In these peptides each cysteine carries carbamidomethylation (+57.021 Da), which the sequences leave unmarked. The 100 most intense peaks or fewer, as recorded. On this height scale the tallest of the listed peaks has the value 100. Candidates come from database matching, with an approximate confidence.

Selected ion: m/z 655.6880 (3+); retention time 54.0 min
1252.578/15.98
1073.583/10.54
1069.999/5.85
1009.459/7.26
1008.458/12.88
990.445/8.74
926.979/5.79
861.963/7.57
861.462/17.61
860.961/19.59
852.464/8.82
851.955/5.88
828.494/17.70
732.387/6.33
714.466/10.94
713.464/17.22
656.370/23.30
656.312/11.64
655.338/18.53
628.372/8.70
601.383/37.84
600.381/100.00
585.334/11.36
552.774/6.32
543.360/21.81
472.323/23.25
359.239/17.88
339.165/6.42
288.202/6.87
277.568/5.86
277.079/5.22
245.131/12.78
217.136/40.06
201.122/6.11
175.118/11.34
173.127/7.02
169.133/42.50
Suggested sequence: LMGSLKDFSGTDLGAIAIR
Certainty: very strong
Mods: none
Chemical formula: C86H145N23O27S
Mass error: +1.1 ppm
Share of listed intensity explained: 70%
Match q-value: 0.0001
Species: Mycolicibacterium smegmatis
Observed mass: 1964.042 Da
Residues whose order the peaks leave open: L1-M2, G3-L5, K6-F8, S9-T11
Identified fragments:
600.381	y6
217.136	a2
601.383	y6 M+1
472.323	y4
543.360	y5
860.961	y17++
359.239	y3
828.494	y8
861.462	y17++ M+1
713.464	y7
1252.578	b12
245.131	b2
175.118	y1
714.466	y7 M+1
1073.583	y11
852.464	y17-H2O++ M+1
861.963	y17++ M+2
173.127	SL-CO internal
288.202	y2
732.387	y14++
201.122	SL internal
851.955	y17-H2O++

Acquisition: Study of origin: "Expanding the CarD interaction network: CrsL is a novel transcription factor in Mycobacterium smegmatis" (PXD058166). Source species: Mycolicibacterium smegmatis. Anti-FLAG M2 resin immunoprecipitation from lysates, elution with 3x FLAG peptide, tryptic digestion; nanoLC on Acclaim PepMap100 50 cm column coupled to Orbitrap Fusion Lumos, label-free. Sample details: material: cells; genotype: ApeB-FLAG; treatment: anhydrotetracycline induction; dose: 10 ng/mL anhydrotetracycline; time: stationary phase (24 h); medium: Middlebrook 7H9 with 0.2% glycerol and 0.05% Tween 80; extract: anti-FLAG immunoprecipitation eluate. Cleavage enzyme: trypsin. For these measurements the instrument was Orbitrap Fusion Lumos and fragmentation was done by HCD.